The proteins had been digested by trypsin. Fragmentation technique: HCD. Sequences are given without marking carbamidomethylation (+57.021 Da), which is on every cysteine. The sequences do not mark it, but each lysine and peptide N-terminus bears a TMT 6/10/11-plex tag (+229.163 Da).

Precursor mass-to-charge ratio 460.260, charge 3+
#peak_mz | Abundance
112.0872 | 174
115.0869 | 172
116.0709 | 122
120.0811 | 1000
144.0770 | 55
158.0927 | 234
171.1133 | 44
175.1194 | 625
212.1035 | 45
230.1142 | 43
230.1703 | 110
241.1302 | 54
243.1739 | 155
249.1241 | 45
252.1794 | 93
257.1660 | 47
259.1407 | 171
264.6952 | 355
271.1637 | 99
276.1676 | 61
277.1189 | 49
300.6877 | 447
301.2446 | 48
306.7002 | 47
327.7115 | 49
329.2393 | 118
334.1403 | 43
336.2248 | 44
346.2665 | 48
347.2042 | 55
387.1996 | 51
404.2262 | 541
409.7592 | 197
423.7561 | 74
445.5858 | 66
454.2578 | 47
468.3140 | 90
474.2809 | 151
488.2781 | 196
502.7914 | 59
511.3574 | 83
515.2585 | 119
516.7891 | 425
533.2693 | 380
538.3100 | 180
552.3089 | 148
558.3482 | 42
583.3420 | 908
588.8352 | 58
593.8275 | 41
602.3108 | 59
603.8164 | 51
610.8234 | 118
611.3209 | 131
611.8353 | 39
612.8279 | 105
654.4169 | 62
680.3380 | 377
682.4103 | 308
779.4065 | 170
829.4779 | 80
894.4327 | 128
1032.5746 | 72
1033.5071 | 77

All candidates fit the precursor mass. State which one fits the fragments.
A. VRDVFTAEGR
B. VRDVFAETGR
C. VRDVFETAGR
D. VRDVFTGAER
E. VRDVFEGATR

Candidate E, VRDVFEGATR.

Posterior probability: 0.99
Ions assigned: Imm-F 120.0811 | b3-NH3 583.3420 | y1 175.1194 | y4 404.2262 | b3^2+ 300.6877 | b7^2+ 516.7891 | y5 533.2693 | y6 680.3380 | b4-NH3 682.4103 | y1-NH3 158.0927 | b6^2+ 488.2781 | Imm-R-NH3 112.0872 | y2-NH3 259.1407 | y7 779.4065 | b2^2+ 243.1739 | b8^2+ 552.3089 | y8 894.4327 | y5-H2O 515.2585 | b1 329.2393 | cleaved tag 230.1703 | b2-NH3 468.3140 | b5-NH3 829.4779 | y9-NH3 1033.5071 | b5^2+ 423.7561 | b7 1032.5746 | y2 276.1676 | y3 347.2042 | y4-NH3 387.1996 | internal-FE 277.1189 | a1 301.2446 | precursor-H2O^3+ 454.2578 | internal-GAT-H2O 212.1035 | internal-FE-CO 249.1241 | internal-FEG 334.1403 | internal-GAT 230.1142 | b9-H2O^2+ 593.8275